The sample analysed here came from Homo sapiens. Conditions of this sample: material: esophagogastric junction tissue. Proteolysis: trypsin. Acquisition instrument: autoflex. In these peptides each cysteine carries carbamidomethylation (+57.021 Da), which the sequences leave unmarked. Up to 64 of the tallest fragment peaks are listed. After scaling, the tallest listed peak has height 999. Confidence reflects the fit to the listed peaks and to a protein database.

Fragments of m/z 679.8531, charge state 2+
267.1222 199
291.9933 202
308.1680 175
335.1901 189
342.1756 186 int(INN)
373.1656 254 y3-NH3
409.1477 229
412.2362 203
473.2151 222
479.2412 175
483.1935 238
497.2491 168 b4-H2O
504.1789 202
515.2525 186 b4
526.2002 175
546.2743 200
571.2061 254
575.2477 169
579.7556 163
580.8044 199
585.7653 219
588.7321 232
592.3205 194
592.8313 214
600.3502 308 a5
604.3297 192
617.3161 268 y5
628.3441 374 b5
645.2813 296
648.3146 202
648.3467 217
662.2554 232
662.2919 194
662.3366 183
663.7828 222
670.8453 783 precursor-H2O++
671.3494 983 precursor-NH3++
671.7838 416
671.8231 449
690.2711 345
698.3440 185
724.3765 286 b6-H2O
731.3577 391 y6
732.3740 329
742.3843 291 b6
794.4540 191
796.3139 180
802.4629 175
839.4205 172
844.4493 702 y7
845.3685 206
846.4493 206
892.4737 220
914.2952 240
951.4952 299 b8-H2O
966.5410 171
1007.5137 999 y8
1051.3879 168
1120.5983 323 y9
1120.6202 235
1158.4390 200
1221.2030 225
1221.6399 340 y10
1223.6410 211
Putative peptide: HTIYINNLNEK
Probability correct: 0.99
PTMs: none
Molecular formula: C60H95N17O19
Calculated monoisotopic mass: 1357.6990 Da
Explained intensity: 41%
Cleavages seen: 6 of 10
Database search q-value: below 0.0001
Protein match: U1 small nuclear ribonucleoprotein A (SNRPA, P09012)
Protein's organism: Homo sapiens
Neutral mass: 1357.692 Da
Termini: one end was not made by the enzyme
Residues the ladder does not order: N7-K11